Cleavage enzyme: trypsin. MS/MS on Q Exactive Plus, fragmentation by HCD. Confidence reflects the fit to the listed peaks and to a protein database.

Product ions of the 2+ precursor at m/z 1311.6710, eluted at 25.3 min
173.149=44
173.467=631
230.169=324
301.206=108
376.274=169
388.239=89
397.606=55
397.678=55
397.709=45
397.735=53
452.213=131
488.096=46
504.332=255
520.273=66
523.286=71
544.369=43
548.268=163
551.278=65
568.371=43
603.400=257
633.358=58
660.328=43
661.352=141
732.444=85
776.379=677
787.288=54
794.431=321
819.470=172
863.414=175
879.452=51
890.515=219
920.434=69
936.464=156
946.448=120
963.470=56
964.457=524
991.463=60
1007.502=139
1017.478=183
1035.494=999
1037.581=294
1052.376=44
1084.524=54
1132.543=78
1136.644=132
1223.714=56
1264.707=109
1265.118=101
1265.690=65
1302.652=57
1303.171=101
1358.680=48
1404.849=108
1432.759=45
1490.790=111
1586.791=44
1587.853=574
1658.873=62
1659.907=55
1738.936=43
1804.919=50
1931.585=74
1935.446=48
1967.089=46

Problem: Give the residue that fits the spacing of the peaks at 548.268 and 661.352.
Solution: Gap: 113.084 | Match: leucine or isoleucine (L/I) | Residue mass: 113.084

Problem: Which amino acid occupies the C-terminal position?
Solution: The residue is lysine (K).

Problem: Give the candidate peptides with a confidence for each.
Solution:
#1 (tmt)-ASC(cam)IDSTAPPEQVFASEVQK(tmt) - high, 99%

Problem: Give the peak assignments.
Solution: intact tag = 230.169 | b1 = 301.206 | y1 = 376.274 | b2 = 388.239 | int PPEQ = 452.213 | y2 = 504.332 | a3 = 520.273 | b3 = 548.268 | int PPEQV = 551.278 | y3 = 603.400 | a4 = 633.358 | b4 = 661.352 | y4 = 732.444 | b5 = 776.379 | y12++ = 794.431 | y5 = 819.470 | b6 = 863.414 | y6 = 890.515 | a7 = 936.464 | b7-H2O = 946.448 | b7 = 964.457 | a8 = 1007.502 | b8-H2O = 1017.478 | b8 = 1035.494 | y7 = 1037.581 | b9 = 1132.543 | y8 = 1136.644 | y9 = 1264.707 | precursor-NH3++ = 1303.171 | y11 = 1490.790 | y12 = 1587.853 | y13 = 1658.873